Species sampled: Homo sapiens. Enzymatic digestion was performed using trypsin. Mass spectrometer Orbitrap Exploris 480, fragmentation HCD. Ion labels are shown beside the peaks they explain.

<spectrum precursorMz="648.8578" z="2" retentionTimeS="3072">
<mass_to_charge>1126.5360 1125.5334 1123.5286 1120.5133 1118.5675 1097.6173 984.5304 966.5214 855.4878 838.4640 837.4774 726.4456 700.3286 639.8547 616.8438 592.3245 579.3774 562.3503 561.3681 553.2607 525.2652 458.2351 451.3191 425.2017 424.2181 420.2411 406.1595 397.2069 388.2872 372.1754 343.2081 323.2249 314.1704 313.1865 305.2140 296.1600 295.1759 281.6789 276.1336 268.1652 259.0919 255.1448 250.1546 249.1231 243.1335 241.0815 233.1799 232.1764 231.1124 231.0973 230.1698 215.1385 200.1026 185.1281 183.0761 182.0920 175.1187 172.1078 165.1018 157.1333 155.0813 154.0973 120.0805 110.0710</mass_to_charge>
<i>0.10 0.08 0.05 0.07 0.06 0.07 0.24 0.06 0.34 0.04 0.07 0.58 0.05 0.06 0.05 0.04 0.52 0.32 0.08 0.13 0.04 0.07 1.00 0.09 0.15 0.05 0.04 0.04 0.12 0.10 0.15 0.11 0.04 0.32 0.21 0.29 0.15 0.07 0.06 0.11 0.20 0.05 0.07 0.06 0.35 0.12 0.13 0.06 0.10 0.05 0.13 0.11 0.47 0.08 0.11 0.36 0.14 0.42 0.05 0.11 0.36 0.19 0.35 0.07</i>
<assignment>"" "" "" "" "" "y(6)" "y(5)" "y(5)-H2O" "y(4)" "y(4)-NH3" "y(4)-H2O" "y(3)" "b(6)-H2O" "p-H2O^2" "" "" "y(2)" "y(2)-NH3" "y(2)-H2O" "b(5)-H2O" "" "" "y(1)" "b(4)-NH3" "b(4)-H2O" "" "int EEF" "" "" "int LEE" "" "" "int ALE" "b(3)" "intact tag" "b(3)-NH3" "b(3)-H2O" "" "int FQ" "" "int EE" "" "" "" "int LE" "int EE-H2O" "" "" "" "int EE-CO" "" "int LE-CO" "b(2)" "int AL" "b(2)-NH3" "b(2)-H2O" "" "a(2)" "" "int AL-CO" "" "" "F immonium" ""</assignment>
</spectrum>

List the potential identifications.
  QALEEFQK[TMTpro] [very strong]

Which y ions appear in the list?
y1, y2, y3, y4, y5 and y6.

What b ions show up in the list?
b2 and b3.